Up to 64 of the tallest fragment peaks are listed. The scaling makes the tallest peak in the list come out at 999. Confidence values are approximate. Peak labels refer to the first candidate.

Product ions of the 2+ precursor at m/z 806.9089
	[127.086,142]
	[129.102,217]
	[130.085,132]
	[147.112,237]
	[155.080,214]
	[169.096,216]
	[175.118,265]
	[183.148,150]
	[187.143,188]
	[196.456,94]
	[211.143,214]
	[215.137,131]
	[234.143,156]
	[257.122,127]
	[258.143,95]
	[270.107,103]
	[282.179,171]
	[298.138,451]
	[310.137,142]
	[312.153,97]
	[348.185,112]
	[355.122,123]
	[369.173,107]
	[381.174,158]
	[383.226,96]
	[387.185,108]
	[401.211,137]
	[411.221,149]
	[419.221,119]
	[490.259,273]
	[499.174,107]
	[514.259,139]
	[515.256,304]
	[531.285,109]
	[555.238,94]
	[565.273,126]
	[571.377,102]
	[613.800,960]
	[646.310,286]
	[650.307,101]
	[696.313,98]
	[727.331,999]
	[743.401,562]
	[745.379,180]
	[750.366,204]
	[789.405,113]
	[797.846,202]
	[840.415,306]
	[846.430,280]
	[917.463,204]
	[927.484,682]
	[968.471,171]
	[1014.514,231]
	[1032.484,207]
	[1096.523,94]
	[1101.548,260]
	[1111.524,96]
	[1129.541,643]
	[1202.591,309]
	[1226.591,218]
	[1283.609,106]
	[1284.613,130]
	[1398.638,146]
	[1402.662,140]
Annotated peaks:
y1	147.112
y2	234.143
y3	348.185
y4	419.221
y5	490.259
y8	743.401
y10	927.484
y11	1014.514
y12	1101.548
y13	1202.591
y15	1402.662
y16++	750.366
b2	211.143
b3	282.179
b4	411.221
y1-H2O	129.102
y1-NH3	130.085
y4-H2O	401.211
a2	183.148
a4	383.226
internal AAN	257.122
internal PAE	298.138
internal SPSP	369.173
Best match: LPAETSSPSPGVAANSK (confidence 99%)
Calculated monoisotopic mass: 1611.8104 Da
Matched intensity: 38%
Bond coverage: 13 of 16
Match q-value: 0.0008
Protein: SAP domain containing ribonucleoprotein (sarnp, A0A671UZD7)
Precursor neutral mass: 1611.803 Da
Termini: one end was not made by the enzyme

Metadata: In terms of species, the sample is from Sparus aurata. Skin mucus diluted, solubilised with DTT/EDTA buffer, cleaned up with a 2D clean-up kit, SP3 preparation, trypsin/LysC digestion; nanoLC C18 (50 cm) on Q Exactive, positive DDA top-10 HCD. Sample conditions: material: skin mucus; treatment: hypoxia. Protease used: trypsin. The peptides were measured on Q Exactive.